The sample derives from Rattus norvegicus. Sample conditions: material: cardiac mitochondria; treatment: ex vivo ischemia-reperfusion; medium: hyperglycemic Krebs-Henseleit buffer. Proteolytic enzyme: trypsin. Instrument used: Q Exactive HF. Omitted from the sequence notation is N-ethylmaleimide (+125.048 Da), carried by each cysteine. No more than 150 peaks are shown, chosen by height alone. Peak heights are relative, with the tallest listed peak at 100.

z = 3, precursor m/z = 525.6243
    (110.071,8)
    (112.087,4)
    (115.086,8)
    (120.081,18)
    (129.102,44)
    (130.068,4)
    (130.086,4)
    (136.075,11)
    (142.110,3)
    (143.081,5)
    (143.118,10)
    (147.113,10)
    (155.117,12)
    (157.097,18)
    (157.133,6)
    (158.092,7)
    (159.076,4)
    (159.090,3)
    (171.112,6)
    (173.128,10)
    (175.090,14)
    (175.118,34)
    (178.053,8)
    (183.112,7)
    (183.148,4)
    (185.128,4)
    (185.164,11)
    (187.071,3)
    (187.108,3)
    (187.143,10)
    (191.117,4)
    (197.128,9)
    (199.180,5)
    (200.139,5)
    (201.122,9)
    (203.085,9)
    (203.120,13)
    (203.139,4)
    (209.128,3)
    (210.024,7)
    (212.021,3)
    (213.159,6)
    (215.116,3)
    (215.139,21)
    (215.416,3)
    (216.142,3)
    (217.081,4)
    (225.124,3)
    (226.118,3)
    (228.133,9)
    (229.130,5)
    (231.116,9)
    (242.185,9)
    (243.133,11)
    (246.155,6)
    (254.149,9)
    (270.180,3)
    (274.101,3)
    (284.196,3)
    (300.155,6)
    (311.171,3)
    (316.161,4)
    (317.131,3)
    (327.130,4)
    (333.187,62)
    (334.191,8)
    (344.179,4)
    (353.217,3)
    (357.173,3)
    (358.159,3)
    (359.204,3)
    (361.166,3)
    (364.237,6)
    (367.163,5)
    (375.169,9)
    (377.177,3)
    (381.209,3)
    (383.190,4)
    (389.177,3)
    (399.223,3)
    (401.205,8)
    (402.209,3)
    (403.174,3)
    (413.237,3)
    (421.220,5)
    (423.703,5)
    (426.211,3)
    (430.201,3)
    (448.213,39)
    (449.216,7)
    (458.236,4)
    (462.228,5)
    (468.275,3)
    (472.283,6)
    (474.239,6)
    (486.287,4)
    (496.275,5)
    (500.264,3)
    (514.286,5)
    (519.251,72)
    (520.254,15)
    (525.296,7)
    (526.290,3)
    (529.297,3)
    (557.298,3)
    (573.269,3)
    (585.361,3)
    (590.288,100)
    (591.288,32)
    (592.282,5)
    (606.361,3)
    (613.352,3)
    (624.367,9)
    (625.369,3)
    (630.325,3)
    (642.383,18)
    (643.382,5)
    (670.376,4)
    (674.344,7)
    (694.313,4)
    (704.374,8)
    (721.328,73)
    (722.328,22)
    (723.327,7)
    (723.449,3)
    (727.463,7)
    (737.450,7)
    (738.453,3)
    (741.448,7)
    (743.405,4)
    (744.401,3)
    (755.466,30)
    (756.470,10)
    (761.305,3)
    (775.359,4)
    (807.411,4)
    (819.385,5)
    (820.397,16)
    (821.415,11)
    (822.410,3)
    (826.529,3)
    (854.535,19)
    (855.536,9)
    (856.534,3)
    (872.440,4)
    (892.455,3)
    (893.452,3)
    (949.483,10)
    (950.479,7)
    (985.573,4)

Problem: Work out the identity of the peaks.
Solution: y1 +R at 175.118; y2 +A at 246.155; y3 +S at 333.187; y4 +D at 448.213; y5 +A at 519.251; y6 +A at 590.288; y7 +M at 721.328; y7(2+) at 361.166; y8 +V at 820.397; b2 +LK at 242.185; b5 +TIE at 585.361; b6 +G at 642.383; b7 +I at 755.466; b8 +V at 854.535; b9 +M at 985.573; y1-NH3 at 158.092; y2-NH3 at 229.130; y3-NH3 at 316.161; y4-H2O at 430.201; y9-H2O(2+) at 458.236; b6-H2O at 624.367; b7-H2O at 737.450; AA-CO internal at 115.086; AA internal at 143.081; GI-CO internal at 143.118; SA internal at 159.076; GI internal at 171.112; MA-CO internal at 175.090; IV-CO internal at 185.164; EG internal at 187.071; TI-CO internal at 187.143; TI-H2O internal at 197.128; MA internal at 203.085; VM-CO internal at 203.120; IV internal at 213.159; TI internal at 215.139; IE-H2O internal at 225.124; VM internal at 231.116; IE internal at 243.133; GIV internal at 270.180; ADS internal at 274.101; IEG internal at 300.155; TIE internal at 344.179; EGIV internal at 399.223; TIEG internal at 401.205; IEGI internal at 413.237; imm R-NH3 at 112.087; TI internal M+1 at 216.142; y3 M+1 at 334.191; TIEG internal M+1 at 402.209; y4 M+1 at 449.216; y5 M+1 at 520.254; y6 M+1 at 591.288; b6-H2O M+1 at 625.369; b6 M+1 at 643.382; y7 M+1 at 722.328; y7 M+2 at 723.327; b7-H2O M+1 at 738.453; b7 M+1 at 756.470; b8 M+1 at 855.536; b8 M+2 at 856.534

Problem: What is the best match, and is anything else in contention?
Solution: LKTIEGIVMAADSAR
Match confidence: 0.98
Other possibilities: none
Likely interfering peptide: VGAFTVVCK, 2+, precursor 524.78. Ions: y1 at 147.113; b2 at 157.097; b3 at 228.133; y2 at 375.169; y3 at 474.239; y6 at 821.415; y7 at 892.455; y8 at 949.483